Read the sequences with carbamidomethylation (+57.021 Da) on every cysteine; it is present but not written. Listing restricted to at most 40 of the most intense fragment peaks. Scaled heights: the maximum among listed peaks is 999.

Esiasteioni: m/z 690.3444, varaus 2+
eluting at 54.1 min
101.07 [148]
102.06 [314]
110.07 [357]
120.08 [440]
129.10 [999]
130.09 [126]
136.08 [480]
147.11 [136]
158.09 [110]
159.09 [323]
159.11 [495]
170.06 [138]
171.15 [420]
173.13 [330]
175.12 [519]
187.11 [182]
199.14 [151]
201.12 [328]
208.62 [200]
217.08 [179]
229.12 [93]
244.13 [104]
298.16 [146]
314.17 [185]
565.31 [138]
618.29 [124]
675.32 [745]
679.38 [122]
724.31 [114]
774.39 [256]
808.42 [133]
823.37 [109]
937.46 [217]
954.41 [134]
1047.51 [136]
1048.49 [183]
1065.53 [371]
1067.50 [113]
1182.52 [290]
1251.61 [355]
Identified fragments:
175.12 y1
136.08 Y immonium
1065.53 y8
1251.61 y9
159.09 W immonium
102.06 E immonium
937.46 y7
1048.49 y8-NH3
101.07 Q immonium
298.16 b2-NH3
1047.51 y8-H2O
808.42 y6
679.38 y5
158.09 y1-NH3
Best match: KWQEEVELYR
Posterior probability: 0.99
Mass error: -10.0 ppm
Share of listed intensity explained: 34%
Taxon: Felis catus
Precursor neutral mass: 1378.674 Da
Order taken from the database: V6-Y9

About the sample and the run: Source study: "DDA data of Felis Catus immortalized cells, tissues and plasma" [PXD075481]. Source species: Felis catus. Digestion enzyme: trypsin. Spectra from Q Exactive HF, fragmentation method HCD.